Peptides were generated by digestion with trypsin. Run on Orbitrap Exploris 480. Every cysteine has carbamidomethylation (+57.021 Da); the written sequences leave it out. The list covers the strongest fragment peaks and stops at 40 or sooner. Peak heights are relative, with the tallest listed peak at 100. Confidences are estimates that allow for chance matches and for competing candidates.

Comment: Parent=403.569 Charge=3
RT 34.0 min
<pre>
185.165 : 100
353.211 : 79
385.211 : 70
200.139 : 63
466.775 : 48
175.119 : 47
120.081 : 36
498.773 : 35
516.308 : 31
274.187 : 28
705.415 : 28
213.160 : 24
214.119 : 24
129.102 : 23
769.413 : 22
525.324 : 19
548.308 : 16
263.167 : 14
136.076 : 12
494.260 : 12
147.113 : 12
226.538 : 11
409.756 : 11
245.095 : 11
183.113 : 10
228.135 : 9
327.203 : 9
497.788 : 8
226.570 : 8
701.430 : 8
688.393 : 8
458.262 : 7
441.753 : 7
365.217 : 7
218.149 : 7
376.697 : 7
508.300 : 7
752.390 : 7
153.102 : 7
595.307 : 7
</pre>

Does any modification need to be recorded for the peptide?
Yes, it is modified: oxidation on M6.

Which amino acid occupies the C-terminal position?
R = arginine.

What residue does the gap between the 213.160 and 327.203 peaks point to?
gap=114.043; residue=asparagine (N); residue mass=114.043

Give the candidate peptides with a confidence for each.
1) IVNIPM[+15.9949]PPRR	99%

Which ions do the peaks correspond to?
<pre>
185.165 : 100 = a_2+
353.211 : 79 = y_6-CH4SO++
385.211 : 70 = y_6++
200.139 : 63 = internal-NI-CO
466.775 : 48 = y_8-CH4SO++
175.119 : 47 = y_1+
120.081 : 36 = ?
498.773 : 35 = y_8++
516.308 : 31 = y_9-CH4SO++
274.187 : 28 = ?
705.415 : 28 = y_6-CH4SO+
213.160 : 24 = b_2+
214.119 : 24 = internal-VN
129.102 : 23 = ?
769.413 : 22 = y_6+
525.324 : 19 = y_4+
548.308 : 16 = y_9++
263.167 : 14 = y_4++
136.076 : 12 = ?
494.260 : 12 = ?
147.113 : 12 = ?
226.538 : 11 = ?
409.756 : 11 = y_7-CH4SO++
245.095 : 11 = internal-PM[+15.9949]
183.113 : 10 = ?
228.135 : 9 = internal-NI
327.203 : 9 = b_3+
497.788 : 8 = ?
226.570 : 8 = ?
701.430 : 8 = ?
688.393 : 8 = ?
458.262 : 7 = ?
441.753 : 7 = y_7++
365.217 : 7 = ?
218.149 : 7 = ?
376.697 : 7 = y_6-NH3++
508.300 : 7 = y_4-NH3+
752.390 : 7 = y_6-NH3+
153.102 : 7 = ?
595.307 : 7 = ?
</pre>